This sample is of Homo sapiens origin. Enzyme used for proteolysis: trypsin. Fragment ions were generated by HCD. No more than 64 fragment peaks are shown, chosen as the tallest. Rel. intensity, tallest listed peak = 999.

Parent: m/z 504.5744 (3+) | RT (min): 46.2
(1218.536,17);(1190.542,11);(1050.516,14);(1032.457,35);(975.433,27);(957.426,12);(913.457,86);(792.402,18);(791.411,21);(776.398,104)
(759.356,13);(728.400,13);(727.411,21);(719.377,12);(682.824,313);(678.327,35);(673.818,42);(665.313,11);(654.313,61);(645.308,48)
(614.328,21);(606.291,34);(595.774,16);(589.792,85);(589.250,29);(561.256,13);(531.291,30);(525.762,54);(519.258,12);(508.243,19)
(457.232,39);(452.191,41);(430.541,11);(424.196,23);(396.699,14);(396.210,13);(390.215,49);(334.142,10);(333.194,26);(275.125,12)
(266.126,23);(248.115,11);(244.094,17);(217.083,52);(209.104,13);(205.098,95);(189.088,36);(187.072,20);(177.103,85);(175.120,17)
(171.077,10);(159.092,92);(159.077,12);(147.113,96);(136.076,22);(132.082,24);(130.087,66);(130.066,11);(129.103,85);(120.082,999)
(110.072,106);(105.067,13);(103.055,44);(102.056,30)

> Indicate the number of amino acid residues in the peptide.
14 residues.

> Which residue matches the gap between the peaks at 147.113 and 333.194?
The interval measures 186.081 and matches tryptophan (W), residue mass 186.079.

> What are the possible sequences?
FGQ[+0.9840]GAHHGLSEGWK
Posterior probability: 0.99
Alternative assignments: none

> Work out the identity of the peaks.
102.056  immonium E
110.072  immonium H
120.082  immonium F
129.103  y1-H2O
130.087  y1-NH3
147.113  y1
159.077  int. GQ[+0.9840]-CO
159.092  immonium W
177.103  a2
187.072  int. GQ[+0.9840]
189.088  int. SE-CO
205.098  b2
209.104  int. AH
217.083  int. SE
244.094  int. GQ[+0.9840]G
266.126  int. GAH
275.125  int. HH
333.194  y2
334.142  b3
390.215  y3
457.232  y8++
519.258  y4
525.762  y9++
589.792  y11++
606.291  y5
645.308  y12-H2O++
654.313  y12++
673.818  y13-H2O++
682.824  y13++
719.377  y6
776.398  y7
913.457  y8
1050.516  y9